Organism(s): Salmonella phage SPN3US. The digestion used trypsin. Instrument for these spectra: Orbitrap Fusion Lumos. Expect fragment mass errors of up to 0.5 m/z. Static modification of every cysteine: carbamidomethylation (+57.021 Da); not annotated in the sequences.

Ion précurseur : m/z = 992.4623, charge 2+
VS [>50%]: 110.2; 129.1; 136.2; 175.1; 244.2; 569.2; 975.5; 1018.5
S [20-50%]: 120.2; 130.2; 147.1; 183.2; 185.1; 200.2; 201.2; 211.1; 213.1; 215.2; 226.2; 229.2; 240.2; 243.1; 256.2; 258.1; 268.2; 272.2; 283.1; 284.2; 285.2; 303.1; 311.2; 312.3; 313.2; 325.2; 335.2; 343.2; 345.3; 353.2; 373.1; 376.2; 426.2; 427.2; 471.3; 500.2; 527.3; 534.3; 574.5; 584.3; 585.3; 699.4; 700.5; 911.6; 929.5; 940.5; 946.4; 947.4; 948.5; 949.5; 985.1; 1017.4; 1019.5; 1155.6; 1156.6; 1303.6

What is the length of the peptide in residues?
The peptide is 16 residues long.

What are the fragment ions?
y1 (175.1), y2 (303.1), y5 (699.4), y7 (946.4), y8 (1017.4), b2 (311.2), b3 (426.2), b4 (527.3), b5 (584.3), y2-H2O (285.2), a2 (283.1), Imm-H (110.2), Imm-F (120.2)

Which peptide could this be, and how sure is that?
1. YFDTGVFHACSPWIQR | secure, 99%

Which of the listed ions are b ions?
b2, b3, b4 and b5.